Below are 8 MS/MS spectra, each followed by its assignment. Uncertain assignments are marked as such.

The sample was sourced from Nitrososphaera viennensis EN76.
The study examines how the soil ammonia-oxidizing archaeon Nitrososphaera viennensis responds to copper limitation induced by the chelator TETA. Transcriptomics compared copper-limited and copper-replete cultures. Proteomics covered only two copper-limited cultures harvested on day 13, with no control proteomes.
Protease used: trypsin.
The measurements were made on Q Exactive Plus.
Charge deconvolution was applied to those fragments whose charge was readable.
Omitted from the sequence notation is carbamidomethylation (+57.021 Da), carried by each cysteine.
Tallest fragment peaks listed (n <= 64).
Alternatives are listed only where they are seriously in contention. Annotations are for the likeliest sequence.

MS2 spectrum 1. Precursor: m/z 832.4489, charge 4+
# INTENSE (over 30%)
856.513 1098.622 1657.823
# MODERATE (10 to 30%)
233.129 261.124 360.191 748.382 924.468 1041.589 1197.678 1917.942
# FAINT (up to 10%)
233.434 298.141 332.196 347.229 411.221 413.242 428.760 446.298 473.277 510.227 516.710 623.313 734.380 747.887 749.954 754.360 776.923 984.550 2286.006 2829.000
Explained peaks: int(YP-CO) at 233.129, int(YP) at 261.124, int(APE) at 298.141, y3 at 347.229, int(PYV) at 360.191, int(PEAL) at 411.221, int(EALV) at 413.242, y8²⁺ at 428.760, y4 at 446.298, int(PYVL) at 473.277, b5 at 510.227, b6 at 623.313, b14²⁺ at 747.887, b14²⁺ isotope at 748.382, b7 at 754.360, y8 at 856.513, b9 at 924.468, y11 at 1041.589, y12 at 1098.622, y13 at 1197.678, b15 at 1657.823, b17 at 1917.942
Proposed sequence: SVHDAIMAVKDVVEYPYVLVGGGAPEALVSLK - very likely, 90%
Modified residues: none
Intensity explained: 94%
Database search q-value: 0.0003
From protein: Archaeal thermosome (ths4, A0A060HLU1)
Stretches of unproven order: S1-A5, A8-V9, K10-E14, P16-Y17, V18-L19, G22-A24, P25-L28, S30-K32

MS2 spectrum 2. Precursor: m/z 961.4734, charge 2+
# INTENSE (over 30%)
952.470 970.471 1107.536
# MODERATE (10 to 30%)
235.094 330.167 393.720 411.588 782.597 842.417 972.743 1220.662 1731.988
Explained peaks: b3 at 330.167, y7 at 842.417, b8 at 952.470, y8 at 970.471, y9 at 1107.536
Proposed sequence: ELSEDKIHQYGVNSFR - very likely, 90%
Modified residues: none
Intensity explained: 60%
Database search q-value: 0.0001
From protein: ABC transporter-related RNase L inhibitor (NVIE_017610, A0A060HHF1)
Stretches of unproven order: E1-S3, E4-I7, Y10-R16

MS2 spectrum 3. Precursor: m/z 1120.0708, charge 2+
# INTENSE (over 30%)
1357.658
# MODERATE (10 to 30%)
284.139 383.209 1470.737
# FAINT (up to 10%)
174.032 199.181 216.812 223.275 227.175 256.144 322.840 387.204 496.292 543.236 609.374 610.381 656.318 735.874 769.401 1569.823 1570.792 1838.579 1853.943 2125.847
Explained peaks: a2 at 199.181, b2 at 227.175, int(PW-CO) at 256.144, int(PW) at 284.139, int(PWV) at 383.209, b3 at 387.204, int(PWVI) at 496.292, int(CPWV) at 543.236, y13²⁺ at 735.874, b6 at 769.401, y12 at 1357.658, y13 at 1470.737, y14 at 1569.823
Proposed sequence: LLCPWVIPYSSWTGFGISR - very likely, 90%
Modified residues: only the fixed ones
Intensity explained: 87%
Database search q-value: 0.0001
From protein: DUF354 domain-containing protein (NVIE_007600, A0A060HE89)
Stretches of unproven order: P4-W5, P8-R19

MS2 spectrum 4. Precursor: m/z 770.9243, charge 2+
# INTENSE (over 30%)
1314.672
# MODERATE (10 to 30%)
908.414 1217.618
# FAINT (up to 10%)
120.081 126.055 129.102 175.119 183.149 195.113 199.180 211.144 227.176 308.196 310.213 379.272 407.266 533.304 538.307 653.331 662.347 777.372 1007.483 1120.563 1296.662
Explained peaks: y1 at 175.119, int(LP-CO) at 183.149, int(PP) at 195.113, a2 at 199.180, int(LP) at 211.144, b2 at 227.176, int(LPP) at 308.196, int(PLV) at 310.213, int(PPLV) at 407.266, y5 at 533.304, int(PPLVM) at 538.307, int(PPLVMD) at 653.331, y6 at 662.347, y7 at 777.372, y8 at 908.414, y9 at 1007.483, y10 at 1120.563, y11 at 1217.618, y12-H2O at 1296.662, y12 at 1314.672
Proposed sequence: LLPPLVMDEATVSR - near certain, 99%
Modified residues: none
Intensity explained: 97%
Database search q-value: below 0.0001
From protein: Acetylornithine and succinylornithine aminotransferase (argD1, A0A060HL43)
Stretches of unproven order: A10-S13

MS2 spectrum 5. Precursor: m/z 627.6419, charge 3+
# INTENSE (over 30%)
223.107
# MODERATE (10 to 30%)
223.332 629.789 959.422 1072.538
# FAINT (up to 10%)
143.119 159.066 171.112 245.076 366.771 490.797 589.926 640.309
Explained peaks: int(GL-CO) at 143.119, int(GL) at 171.112, y2 at 223.107, b2 at 245.076, b11²⁺ at 629.789, b8 at 959.422
Proposed sequence: DEKKEEEALEGLSSLFG - very likely, 90%
Modified residues: none
Intensity explained: 72%
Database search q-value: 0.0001
From protein: Large ribosomal subunit protein P1 (rpl12p, A0A060HQZ0)
Stretches of unproven order: D1-E2, K3-A8, L9-G11, L12-L15, F16-G17

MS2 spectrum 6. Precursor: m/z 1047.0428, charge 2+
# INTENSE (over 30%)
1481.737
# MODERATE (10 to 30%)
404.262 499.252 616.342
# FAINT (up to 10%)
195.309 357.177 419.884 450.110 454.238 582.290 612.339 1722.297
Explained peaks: int(AGLD) at 357.177, y3 at 404.262, b6 at 499.252, b7 at 612.339, y5 at 616.342
Proposed sequence: AAGLDALPGGGAEIFHPDTRK - toss-up, 60%

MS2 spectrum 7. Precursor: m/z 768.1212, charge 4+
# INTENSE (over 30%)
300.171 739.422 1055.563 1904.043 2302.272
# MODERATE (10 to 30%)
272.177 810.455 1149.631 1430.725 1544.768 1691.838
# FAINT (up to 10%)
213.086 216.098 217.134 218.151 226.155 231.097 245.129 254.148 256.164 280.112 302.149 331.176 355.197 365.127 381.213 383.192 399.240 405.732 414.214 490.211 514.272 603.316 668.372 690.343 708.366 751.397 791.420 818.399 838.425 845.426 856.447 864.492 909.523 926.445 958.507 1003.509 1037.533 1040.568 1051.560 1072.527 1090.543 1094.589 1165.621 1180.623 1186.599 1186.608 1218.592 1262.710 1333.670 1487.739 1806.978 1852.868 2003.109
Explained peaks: y2 at 218.151, b3-H2O at 254.148, int(GPF) at 302.149, int(EPK) at 355.197, int(CFG) at 365.127, y3 at 381.213, b4-H2O at 383.192, int(PKETF) at 603.316, int(PKETFS) at 690.343, y6 at 708.366, b8-H2O at 838.425, y7 at 845.426, b8 at 856.447, y16²⁺ at 926.445, y8 at 958.507, b9 at 1003.509, y9 at 1055.563, b10-H2O at 1072.527, b10 at 1090.543, y10 at 1186.608, b11 at 1218.592, y11 at 1333.670, y12 at 1430.725, y13 at 1487.739, y14 at 1544.768, y15 at 1691.838
Proposed sequence: GITEPKETFSQCFGGPFMPLHAQQYAK - near certain, 99%
Modified residues: only the fixed ones
Intensity explained: 33%
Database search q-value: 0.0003
From protein: Phosphoenolpyruvate carboxykinase (ATP) (pckA, A0A060HP76)
Stretches of unproven order: G1-T8, A22-Q24, A26-K27

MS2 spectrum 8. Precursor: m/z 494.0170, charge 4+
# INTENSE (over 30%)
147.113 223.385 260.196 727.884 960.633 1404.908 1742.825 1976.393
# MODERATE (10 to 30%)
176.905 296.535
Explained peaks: y1 at 147.113, y2 at 260.196, y12²⁺ at 727.884
Proposed sequence: VQYKDSLREQHTLDIK - toss-up, 60%